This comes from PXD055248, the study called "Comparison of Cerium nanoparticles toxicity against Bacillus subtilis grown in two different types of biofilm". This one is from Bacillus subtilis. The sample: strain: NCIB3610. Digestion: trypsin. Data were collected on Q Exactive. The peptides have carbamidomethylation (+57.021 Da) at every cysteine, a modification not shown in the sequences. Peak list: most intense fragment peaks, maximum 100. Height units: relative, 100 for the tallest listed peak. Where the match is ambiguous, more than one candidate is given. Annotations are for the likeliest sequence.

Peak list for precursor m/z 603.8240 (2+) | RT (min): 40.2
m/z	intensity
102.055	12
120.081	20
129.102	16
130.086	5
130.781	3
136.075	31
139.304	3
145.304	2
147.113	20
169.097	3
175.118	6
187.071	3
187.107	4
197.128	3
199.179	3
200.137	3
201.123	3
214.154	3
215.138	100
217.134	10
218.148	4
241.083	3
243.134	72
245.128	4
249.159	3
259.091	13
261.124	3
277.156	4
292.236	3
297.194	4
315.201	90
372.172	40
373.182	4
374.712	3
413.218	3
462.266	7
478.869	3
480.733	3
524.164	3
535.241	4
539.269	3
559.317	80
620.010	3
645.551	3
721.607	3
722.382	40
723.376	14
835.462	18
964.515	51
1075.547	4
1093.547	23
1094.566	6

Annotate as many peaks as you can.
102.055 immonium E | 120.081 immonium F | 129.102 y1-H2O | 130.086 y1-NH3 | 136.075 immonium Y | 147.113 y1 | 169.097 internal PA | 200.137 y2-H2O | 201.123 y2-NH3 | 215.138 a2 | 217.134 internal PF-CO | 218.148 y2 | 243.134 b2 | 245.128 internal PF | 259.091 internal EQ[Deamidated] | 315.201 y3 | 372.172 b3 | 413.218 internal PFPA | 462.266 y4 | 559.317 y5 | 722.382 y6 | 835.462 y7 | 964.515 y8 | 1075.547 y9-H2O | 1093.547 y9

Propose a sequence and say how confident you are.
IEQ[Deamidated]LYPFPAK
How sure: confident, 99%